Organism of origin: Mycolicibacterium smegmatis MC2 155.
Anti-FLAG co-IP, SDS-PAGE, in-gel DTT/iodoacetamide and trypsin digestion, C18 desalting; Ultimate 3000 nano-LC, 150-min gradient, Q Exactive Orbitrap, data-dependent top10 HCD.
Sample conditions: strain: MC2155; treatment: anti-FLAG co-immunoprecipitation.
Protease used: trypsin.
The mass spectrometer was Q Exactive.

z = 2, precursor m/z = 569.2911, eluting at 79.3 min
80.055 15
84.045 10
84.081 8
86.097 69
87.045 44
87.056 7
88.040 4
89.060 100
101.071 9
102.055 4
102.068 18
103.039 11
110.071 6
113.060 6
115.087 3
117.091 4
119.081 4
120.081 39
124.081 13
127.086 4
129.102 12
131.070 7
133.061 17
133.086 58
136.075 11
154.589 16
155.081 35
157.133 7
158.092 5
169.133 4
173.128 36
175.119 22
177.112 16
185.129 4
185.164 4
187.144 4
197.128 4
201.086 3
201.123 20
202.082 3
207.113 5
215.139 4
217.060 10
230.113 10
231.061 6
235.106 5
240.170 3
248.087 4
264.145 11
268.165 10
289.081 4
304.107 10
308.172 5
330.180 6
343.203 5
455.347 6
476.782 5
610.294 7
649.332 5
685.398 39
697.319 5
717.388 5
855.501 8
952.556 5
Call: TVLSFLTQDN (confidence 0.85)
Modified residues: none | Chemical formula: C50H80N12O18 | Matched intensity: 26% | Cleavages seen: 3 of 9 | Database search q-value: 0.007 | Measured neutral mass: 1136.568 Da
Identified fragments:
80.055 15 ?
84.045 10 imm. Q-NH3
84.081 8 ?
86.097 69 imm. L/I
87.045 44 ?
87.056 7 imm. N
88.040 4 imm. D
89.060 100 ?
101.071 9 imm. Q
102.055 4 ?
102.068 18 ?
103.039 11 ?
110.071 6 ?
113.060 6 ?
115.087 3 ?
117.091 4 ?
119.081 4 ?
120.081 39 imm. F
124.081 13 ?
127.086 4 ?
129.102 12 ?
131.070 7 ?
133.061 17 y1
133.086 58 ?
136.075 11 ?
154.589 16 ?
155.081 35 ?
157.133 7 ?
158.092 5 ?
169.133 4 ?
173.128 36 a2
175.119 22 ?
177.112 16 ?
185.129 4 ?
185.164 4 ?
187.144 4 ?
197.128 4 ?
201.086 3 ?
201.123 20 b2
202.082 3 ?
207.113 5 ?
215.139 4 ?
217.060 10 ?
230.113 10 ?
231.061 6 y2-NH3
235.106 5 ?
240.170 3 ?
248.087 4 y2
264.145 11 ?
268.165 10 ?
289.081 4 ?
304.107 10 ?
308.172 5 ?
330.180 6 ?
343.203 5 ?
455.347 6 ?
476.782 5 ?
610.294 7 ?
649.332 5 ?
685.398 39 ?
697.319 5 ?
717.388 5 ?
855.501 8 ?
952.556 5 ?